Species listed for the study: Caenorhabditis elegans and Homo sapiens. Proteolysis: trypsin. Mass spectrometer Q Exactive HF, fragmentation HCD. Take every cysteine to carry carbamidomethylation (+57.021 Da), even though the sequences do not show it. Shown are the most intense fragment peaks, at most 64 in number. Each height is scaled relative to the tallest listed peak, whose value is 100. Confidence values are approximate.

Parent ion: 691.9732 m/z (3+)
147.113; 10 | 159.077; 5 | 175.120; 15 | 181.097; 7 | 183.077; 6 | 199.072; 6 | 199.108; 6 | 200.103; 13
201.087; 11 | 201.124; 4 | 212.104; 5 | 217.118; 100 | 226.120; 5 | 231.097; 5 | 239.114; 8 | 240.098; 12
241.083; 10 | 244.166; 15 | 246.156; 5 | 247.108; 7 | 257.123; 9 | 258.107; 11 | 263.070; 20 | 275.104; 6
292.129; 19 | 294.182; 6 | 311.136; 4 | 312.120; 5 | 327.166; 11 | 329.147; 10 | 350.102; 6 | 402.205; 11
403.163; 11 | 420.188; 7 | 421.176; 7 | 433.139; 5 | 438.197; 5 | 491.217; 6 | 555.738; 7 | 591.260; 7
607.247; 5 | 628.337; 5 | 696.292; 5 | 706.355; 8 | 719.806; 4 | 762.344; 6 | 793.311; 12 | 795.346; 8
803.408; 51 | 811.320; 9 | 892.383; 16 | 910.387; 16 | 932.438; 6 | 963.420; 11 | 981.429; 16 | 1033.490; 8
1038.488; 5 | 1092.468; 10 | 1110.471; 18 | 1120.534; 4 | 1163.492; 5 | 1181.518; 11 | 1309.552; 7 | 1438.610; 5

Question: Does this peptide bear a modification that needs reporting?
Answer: No, none.

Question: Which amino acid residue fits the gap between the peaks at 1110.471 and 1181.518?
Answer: Gap of 71.047 observed, consistent with residue mass 71.037 for alanine (A).

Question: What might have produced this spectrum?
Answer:
1) EETGAHADVAEAQEYQQPT (0.99)

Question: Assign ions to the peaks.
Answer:
217.12: y2+
696.29: b7+
811.32: b8+
910.39: b9+
981.43: b10+
491.22: b10++
1110.47: b11+
555.74: b11++
1181.52: b12+
591.26: b12++
1309.55: b13+
1438.61: b14+
719.81: b14++
199.11: y2-H2O+
327.17: y3-H2O+
241.08: b2-H2O+
607.25: b6-H2O+
793.31: b8-H2O+
892.38: b9-H2O+
963.42: b10-H2O+
1092.47: b11-H2O+
1163.49: b12-H2O+
231.10: a2+
159.08: internal TG
183.08: internal AE-H2O
200.10: internal AQ
201.09: internal AE
226.12: internal QP
240.10: internal QE-H2O
257.12: internal QQ
258.11: internal QE
292.13: internal YQ
311.14: internal EAQ-H2O
329.15: internal EAQ
420.19: internal YQQ

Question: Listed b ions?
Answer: b7, b8, b9, b10, b11, b12, b13 and b14.

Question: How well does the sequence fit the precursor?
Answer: The m/z calculates to 691.9714, so the error is +2.6 ppm.

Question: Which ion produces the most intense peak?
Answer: Peak at m/z 217.118, assigned y2+: the last 2 residues (PT), charge 1+.

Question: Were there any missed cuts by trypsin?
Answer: Zero missed sites.